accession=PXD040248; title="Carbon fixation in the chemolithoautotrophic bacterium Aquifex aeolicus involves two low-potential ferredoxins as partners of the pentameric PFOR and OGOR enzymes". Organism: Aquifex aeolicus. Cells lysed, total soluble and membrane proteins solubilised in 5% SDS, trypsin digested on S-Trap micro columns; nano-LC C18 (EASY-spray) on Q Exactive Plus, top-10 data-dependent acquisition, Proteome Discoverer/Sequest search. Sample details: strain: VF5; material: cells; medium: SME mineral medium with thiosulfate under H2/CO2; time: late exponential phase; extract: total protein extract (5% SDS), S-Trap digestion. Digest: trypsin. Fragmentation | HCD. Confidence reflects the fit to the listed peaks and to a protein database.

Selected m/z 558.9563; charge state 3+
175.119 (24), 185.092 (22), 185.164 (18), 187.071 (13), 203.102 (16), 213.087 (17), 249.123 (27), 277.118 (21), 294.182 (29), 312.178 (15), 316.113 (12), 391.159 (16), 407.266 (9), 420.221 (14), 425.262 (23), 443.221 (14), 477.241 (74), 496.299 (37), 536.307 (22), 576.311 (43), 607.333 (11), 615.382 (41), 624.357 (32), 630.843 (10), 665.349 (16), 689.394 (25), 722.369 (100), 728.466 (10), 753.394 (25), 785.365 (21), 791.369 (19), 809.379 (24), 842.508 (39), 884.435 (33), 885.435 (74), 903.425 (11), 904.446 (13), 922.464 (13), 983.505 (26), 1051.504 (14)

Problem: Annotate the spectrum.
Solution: 175.12 y1 +R; 312.18 y2 +H; 425.26 y3 +I; 496.30 y4 +A; 624.36 y5 +Q; 753.39 y6 +E; 630.84 y11 2+; 809.38 b8; 922.46 b9 +L; 1051.50 b10 +E; 607.33 y5-NH3; 791.37 b8-H2O; 904.45 b9-H2O

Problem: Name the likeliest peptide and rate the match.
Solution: GLEDHGLSLEQAIHR
How sure: 99%
Likely interfering peptide: FENIGAQLVK/2 at m/z 559.81, with 277.12 b2; 391.16 b3; 615.38 y6; 728.47 y7; 842.51 y8